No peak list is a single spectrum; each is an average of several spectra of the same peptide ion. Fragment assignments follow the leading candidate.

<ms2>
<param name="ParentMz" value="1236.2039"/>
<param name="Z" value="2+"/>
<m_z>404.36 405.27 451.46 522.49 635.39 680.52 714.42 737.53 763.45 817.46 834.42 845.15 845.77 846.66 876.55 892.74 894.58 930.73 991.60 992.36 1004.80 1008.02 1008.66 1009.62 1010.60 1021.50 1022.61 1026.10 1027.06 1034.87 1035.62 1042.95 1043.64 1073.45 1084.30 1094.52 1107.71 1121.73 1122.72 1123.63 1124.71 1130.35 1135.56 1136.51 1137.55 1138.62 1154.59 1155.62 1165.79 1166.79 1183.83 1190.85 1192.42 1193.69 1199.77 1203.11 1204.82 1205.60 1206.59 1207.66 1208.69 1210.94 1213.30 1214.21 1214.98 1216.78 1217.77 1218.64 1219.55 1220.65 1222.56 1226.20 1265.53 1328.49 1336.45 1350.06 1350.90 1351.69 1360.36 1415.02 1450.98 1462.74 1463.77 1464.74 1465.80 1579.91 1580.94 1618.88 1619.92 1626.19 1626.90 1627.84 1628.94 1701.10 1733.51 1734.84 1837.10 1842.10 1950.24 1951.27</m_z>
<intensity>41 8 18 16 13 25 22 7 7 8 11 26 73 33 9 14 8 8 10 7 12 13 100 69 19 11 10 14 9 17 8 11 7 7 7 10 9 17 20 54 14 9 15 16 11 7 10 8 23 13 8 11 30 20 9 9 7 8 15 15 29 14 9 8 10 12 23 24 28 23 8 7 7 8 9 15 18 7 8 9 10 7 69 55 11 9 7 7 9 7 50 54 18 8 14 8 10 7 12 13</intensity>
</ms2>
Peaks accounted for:
y1 +K[iTRAQ8plex]	451.46
y2 +A	522.49
y3 +I	635.39
y5 +PI	845.77
y6 +Y	1008.66
y7 +I	1121.73
y9 +DL	1350.06
y10 +T	1450.98
y11 +E	1579.91
y15^2+	1034.87
b1 +[iTRAQ8plex]-V	404.36
b5	892.74
b6 +E	1021.50
b7 +T	1122.72
b9 +DL	1350.90
b10 +I	1463.77
b11 +Y	1626.90
b13 +PI	1837.10
b14 +I	1950.24
y6-NH3	991.60
y8-NH3	1217.77
b8-H2O	1219.55
a7	1094.52
b1 13C	405.27
y5 13C	846.66
y6 13C	1009.62
b10 13C	1464.74
y11 13C	1580.94
b11 13C	1627.84
b14 13C	1951.27
Suggested sequence: [iTRAQ8plex]-VPNNYETDLIYPIIAK[iTRAQ8plex] - near certain
Elemental formula: C101[13C]14H183N25[15N]2O32; Matched intensity: 49%; Protein: Alanine--tRNA ligase, chloroplastic/mitochondrial (EMB86, Q9FFC7); Location: 311-326; Taxon: Arabidopsis thaliana

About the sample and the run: Derived from Arabidopsis thaliana. Fragmentation method: CID. Fragment masses are of low resolution, good to about 0.5 m/z.